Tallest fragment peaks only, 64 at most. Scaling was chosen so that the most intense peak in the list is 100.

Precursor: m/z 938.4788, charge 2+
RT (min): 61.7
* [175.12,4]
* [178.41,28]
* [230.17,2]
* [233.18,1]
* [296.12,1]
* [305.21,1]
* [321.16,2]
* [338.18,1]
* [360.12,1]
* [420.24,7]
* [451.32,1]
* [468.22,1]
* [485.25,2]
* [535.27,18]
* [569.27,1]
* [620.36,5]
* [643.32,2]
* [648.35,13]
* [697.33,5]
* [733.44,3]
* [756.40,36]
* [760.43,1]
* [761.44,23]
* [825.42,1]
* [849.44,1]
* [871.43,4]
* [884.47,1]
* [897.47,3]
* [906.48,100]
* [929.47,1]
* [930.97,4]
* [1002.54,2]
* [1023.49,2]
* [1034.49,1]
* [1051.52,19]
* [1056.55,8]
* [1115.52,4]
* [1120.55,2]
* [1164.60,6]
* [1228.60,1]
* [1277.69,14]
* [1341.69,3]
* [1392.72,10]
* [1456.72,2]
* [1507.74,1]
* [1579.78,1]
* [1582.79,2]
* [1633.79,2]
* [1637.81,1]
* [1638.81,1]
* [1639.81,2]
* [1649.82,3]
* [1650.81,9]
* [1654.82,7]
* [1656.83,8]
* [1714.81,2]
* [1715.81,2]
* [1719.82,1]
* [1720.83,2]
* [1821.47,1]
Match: (+304.21)-DDILPM(+15.99)DLGTFYR
Assignment confidence: 0.99
Calculated monoisotopic mass: 1874.9409 Da
Precursor error: +1.1 ppm
Intensity explained: 75%
Protein: Autophagy-related protein 13 (ATG13, O75143)
Matched peaks:
- 175.12: y1
- 305.21: whole tag
- 321.16: y2-NH3
- 338.18: y2
- 360.12: int PM(+15.99)D
- 420.24: b1
- 468.22: y3-NH3
- 485.25: y3
- 535.27: b2
- 569.27: y4-NH3
- 620.36: a3
- 643.32: y5
- 648.35: b3
- 733.44: a4
- 756.40: y6
- 761.44: b4
- 871.43: y7
- 906.48: parent-CH4SO++
- 929.47: parent-H2O++
- 1051.52: y9-CH4SO
- 1056.55: b7-CH4SO
- 1115.52: y9
- 1120.55: b7
- 1164.60: y10-CH4SO
- 1228.60: y10
- 1277.69: y11-CH4SO
- 1341.69: y11
- 1392.72: y12-CH4SO
- 1456.72: y12

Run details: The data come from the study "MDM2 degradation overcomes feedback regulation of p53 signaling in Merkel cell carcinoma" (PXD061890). Sample origin: Homo sapiens. The sample was digested using trypsin. Fragmentation by HCD; spectra measured on Orbitrap Fusion Lumos.